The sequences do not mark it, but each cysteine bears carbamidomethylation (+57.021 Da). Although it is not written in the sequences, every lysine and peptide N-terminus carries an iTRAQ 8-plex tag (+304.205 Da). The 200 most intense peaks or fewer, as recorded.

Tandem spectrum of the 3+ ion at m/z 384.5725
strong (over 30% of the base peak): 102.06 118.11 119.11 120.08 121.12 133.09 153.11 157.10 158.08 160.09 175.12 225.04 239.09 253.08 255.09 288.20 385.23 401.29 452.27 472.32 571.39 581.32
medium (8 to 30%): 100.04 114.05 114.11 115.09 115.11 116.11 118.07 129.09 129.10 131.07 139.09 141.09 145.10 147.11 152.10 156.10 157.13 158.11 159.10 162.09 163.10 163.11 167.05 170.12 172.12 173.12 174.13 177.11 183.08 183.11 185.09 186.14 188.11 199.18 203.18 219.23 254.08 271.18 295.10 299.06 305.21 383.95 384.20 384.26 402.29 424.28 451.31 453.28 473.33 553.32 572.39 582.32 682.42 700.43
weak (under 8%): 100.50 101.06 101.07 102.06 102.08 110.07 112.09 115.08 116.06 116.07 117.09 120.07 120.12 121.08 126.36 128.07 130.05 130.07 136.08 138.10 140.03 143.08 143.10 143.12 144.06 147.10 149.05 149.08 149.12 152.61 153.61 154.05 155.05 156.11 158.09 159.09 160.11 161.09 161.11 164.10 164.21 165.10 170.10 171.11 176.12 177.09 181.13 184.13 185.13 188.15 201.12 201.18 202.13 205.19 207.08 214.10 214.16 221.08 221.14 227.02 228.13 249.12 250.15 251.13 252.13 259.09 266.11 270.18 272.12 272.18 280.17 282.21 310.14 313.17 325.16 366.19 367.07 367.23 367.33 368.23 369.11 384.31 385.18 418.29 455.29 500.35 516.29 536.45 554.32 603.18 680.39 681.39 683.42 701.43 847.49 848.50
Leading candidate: FEVAIIR
How sure: firm, 99%
Mods: only the fixed ones | Chemical formula: C47[13C]7H90N13[15N]O13 | Share of listed intensity explained: 32% | Cleavages seen: 6 of 6 | Protein: Sodium-calcium exchanger 1 isoform 1 (C7M84_012509, A0A3R7Q5S5) | Residues: 138-144 | Species: Penaeus vannamei
Annotated peaks: y1 (175.12), y2 (288.20), y3 (401.29), y4 (472.32), y5 (571.39), y6 (700.43), b1 (452.27), b2 (581.32), b3 (680.39), y1-NH3 (158.09), y2-NH3 (271.18), y4-NH3 (455.29), y6-H2O (682.42), a2 (553.32), imm E (102.06), imm R-NH3 (112.09), reporter (114.11), reporter (115.11), reporter (116.11), reporter (118.11), reporter (119.11), reporter (120.12), reporter (121.12), y1 13C (176.12), y3 13C (402.29), b1 13C (453.28), y4 13C (473.33), a2 13C (554.32), b2 13C (582.32), b3 13C (681.39), y6 13C (701.43)

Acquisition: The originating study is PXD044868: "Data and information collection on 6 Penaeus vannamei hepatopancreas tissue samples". Taxonomy: Penaeus vannamei. Sample details: material: hepatopancreas; treatment: white spot syndrome virus infection; time: 12 h post infection. Enzyme: trypsin. Measured on Q Exactive HF.